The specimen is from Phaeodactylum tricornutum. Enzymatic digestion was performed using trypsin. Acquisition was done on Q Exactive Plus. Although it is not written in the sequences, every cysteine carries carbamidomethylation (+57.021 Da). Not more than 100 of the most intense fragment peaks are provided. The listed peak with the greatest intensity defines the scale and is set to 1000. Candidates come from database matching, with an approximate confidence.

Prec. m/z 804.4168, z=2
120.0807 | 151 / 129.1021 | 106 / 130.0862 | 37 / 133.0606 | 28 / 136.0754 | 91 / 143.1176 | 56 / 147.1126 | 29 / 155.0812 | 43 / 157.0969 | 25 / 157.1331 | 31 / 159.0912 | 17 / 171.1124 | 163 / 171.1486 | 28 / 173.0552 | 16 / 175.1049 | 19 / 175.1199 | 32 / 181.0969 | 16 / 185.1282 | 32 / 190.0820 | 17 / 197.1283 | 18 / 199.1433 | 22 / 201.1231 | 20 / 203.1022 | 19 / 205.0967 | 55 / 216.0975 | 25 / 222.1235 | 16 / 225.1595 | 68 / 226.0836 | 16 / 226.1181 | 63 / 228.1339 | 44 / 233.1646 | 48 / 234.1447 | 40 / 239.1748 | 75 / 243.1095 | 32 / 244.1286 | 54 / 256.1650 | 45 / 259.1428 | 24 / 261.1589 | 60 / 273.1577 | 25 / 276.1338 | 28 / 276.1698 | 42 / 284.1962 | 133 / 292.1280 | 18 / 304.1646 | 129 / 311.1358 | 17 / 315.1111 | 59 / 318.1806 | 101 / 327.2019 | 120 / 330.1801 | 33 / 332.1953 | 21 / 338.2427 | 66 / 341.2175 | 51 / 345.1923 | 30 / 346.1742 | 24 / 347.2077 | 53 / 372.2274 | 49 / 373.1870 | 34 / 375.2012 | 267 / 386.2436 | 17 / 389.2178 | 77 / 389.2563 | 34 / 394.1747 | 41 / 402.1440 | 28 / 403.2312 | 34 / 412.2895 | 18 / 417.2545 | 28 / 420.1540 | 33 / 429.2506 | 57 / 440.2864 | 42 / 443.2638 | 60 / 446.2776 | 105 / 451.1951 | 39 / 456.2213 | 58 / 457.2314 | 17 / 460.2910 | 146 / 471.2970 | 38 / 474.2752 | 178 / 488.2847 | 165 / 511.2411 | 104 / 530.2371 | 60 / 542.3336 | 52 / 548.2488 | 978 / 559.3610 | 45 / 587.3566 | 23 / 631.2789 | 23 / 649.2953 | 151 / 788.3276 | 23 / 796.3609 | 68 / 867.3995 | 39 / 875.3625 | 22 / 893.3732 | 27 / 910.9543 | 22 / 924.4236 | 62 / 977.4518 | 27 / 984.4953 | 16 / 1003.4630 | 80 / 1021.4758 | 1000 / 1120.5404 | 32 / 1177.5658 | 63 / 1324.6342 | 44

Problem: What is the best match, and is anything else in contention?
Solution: VAIFGVPGAFTPGCSK
Certainty: 0.99

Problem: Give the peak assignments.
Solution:
1021.4758	y10
548.2488	y5
488.2847	b5
171.1124	b2
649.2953	y6
120.0807	immonium F
460.2910	a5
284.1962	b3
304.1646	FGV internal
129.1021	y1-H2O
511.2411	y10++
318.1806	IFG internal
1003.4630	y10-H2O
389.2178	AIFG internal
796.3609	y7
226.1181	PGA internal
1177.5658	y12
924.4236	y9
261.1589	IF internal
530.2371	y5-H2O
315.1111	PGC internal
143.1176	a2
205.0967	FG internal
233.1646	IF-CO internal
559.3610	a6
1324.6342	y13
155.0812	PG internal
394.1747	y3
234.1447	y2
451.1951	y4
867.3995	y8
130.0862	y1-NH3
373.1870	PGAF internal
185.1282	AI internal
1120.5404	y11
157.1331	AI-CO internal
147.1126	y1
276.1338	GAF internal
402.1440	PGCS internal
157.0969	GV internal
346.1742	FTP internal
587.3566	b6
332.1953	AIF internal
197.1283	VP internal